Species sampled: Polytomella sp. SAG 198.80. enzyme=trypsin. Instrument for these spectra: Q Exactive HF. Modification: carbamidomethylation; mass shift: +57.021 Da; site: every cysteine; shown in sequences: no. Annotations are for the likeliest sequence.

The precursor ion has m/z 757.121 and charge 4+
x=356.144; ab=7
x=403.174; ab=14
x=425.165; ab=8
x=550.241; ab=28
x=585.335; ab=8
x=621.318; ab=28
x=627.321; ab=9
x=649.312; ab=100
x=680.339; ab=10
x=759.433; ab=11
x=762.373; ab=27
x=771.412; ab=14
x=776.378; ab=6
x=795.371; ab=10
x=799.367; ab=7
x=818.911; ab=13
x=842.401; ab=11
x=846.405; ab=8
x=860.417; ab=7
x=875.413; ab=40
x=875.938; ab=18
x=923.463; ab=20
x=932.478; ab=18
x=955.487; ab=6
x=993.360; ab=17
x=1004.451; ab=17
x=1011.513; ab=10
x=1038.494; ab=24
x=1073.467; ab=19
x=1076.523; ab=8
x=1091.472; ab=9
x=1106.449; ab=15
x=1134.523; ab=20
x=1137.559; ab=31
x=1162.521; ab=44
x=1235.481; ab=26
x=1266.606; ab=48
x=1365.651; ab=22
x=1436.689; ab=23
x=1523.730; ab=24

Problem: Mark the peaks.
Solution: 356.144 [internal PEE], 403.174 [b(3)], 550.241 [b(4)], 621.318 [a(5)], 649.312 [b(5)], 680.339 [y(6)], 762.373 [y(14)²⁺], 795.371 [y(7)], 818.911 [y(15)²⁺], 875.413 [b(7)], 875.938 [y(16)²⁺], 923.463 [y(8)], 932.478 [y(17)²⁺], 1004.451 [b(8)], 1011.513 [y(19)²⁺], 1038.494 [y(9)], 1073.467 [b(9)-H2O], 1091.472 [b(9)], 1134.523 [a(10)], 1137.559 [y(10)], 1162.521 [b(10)], 1266.606 [y(11)], 1365.651 [y(12)], 1436.689 [y(13)], 1523.730 [y(14)]

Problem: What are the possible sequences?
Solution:
- RMDFVPEESALNLSAVEVDKDTMAMVK - 99%

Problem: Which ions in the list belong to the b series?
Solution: b3, b4, b5, b7, b8, b9 and b10.

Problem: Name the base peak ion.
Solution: The peak at m/z 649.312 is the ion b(5), which here means the first 5 residues (RMDFV), charge 1+.

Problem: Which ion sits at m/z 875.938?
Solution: m/z 875.938 represents y(16)²⁺, namely the last 16 residues (NLSAVEVDKDTMAMVK), charge 2+.